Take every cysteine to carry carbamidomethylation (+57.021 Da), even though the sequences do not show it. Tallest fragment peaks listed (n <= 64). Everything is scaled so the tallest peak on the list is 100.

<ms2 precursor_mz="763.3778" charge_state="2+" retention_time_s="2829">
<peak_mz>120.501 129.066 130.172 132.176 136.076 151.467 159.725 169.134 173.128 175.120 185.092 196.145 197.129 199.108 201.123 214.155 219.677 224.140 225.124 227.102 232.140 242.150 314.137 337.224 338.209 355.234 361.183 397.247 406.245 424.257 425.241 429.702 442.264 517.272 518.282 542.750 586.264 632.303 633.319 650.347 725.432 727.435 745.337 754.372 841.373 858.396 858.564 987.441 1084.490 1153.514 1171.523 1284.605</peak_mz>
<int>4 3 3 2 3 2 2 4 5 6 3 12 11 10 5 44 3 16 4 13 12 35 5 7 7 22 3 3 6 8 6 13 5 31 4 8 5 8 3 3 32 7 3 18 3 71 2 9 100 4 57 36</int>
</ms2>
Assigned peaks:
- 173.128: internal LS-CO
- 175.120: y1
- 185.092: internal SP
- 199.108: internal PE-CO
- 201.123: internal LS
- 214.155: a2
- 224.140: b2-H2O
- 225.124: b2-NH3
- 227.102: internal PE
- 232.140: y2
- 242.150: b2
- 314.137: internal SPE
- 337.224: b3-H2O
- 338.209: b3-NH3
- 355.234: b3
- 361.183: y3
- 424.257: b4-H2O
- 425.241: b4-NH3
- 429.702: y8++
- 442.264: b4
- 517.272: y5
- 542.750: y10++
- 586.264: y11++
- 632.303: y6
- 650.347: b6-H2O
- 754.372: prec-H2O++
- 841.373: y8-NH3
- 858.396: y8
- 987.441: y9
- 1084.490: y10
- 1153.514: y11-H2O
- 1171.523: y11
- 1284.605: y12
What it could be:
1. QLLSPEPEDGVEGR, secure
Modified residues: none
Formula: C64H104N18O25
Theoretical neutral mass: 1524.7420 Da
Precursor error: -0.6 ppm
Share of listed intensity explained: 84%
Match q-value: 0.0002
Neutral mass: 1524.741 Da
Cleavage: one end was not made by the enzyme
Residues whose order the peaks leave open: Q1-L2, P7-E8, G10-V11

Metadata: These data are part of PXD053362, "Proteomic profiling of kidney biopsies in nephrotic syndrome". Sampled organism(s): Homo sapiens. Conditions of this sample: material: laser-microdissected kidney biopsy tissue (FFPE); clinical group: idiopathic nephrotic syndrome. The proteins underwent trypsin digestion. Spectra were recorded on Orbitrap Exploris 480 using HCD fragmentation.